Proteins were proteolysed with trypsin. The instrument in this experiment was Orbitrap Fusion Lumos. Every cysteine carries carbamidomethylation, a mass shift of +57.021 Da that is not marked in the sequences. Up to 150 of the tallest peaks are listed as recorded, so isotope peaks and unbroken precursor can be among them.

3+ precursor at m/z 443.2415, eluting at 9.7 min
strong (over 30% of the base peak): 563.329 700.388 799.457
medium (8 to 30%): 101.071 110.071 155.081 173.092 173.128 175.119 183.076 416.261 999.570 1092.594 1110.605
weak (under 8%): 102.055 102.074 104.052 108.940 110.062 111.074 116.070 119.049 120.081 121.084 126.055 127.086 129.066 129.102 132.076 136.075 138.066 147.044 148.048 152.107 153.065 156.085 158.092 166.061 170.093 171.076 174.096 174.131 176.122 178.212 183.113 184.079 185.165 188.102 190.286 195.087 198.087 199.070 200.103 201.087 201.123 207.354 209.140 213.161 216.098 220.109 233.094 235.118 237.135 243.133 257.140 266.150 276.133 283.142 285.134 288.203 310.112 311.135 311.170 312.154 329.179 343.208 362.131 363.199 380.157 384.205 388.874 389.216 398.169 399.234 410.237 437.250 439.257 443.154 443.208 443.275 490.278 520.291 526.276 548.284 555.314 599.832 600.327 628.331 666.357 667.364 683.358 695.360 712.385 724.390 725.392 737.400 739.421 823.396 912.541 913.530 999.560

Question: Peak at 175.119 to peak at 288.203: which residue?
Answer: A gap of 113.084 fits leucine or isoleucine (L/I), residue mass 113.084.

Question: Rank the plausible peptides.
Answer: EAQSLVHFQLR 99%

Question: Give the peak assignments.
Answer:
ion	m/z
y5	700.388
y4	563.329
y6	799.457
H immonium	110.071
y9-NH3	1110.605
b2-H2O	183.076
y8	999.570
y3	416.261
int SL-CO	173.128
y1	175.119
Q immonium	101.071
a2	173.092
int SL	201.123
y7	912.541
int VH	237.135
b3-H2O	311.135
F immonium	120.081
int AQ	200.103
a1	102.055
y9-H2O^2+	555.314
y5-NH3	683.358
int QS-H2O	198.087
y2	288.203
int HF	285.134
int LV-CO	185.165
int QSL	329.179
int VH-CO	209.140
int HF-CO	257.140
y1-NH3	158.092
y3-NH3	399.234
int SLVH	437.250
int QSL-H2O	311.170
int FQ	276.133
b4-H2O	398.169
b2	201.087
H immonium isotope	111.074
int QS	216.098
y1 isotope	176.122
int VHF	384.205
int HFQL	526.276
int FQL	389.216
b2-H2O isotope	184.079
F immonium isotope	121.084
b6	628.331
y10^2+	599.832
int QS-CO	188.102
a2 isotope	174.096
int SL-H2O	183.113
Q immonium isotope	102.074
int SL-CO isotope	174.131
int LV	213.161

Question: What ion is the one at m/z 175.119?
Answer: mz=175.119; ion=y1; description=the last residue (R), charge 1+

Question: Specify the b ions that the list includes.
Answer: b2 and b6.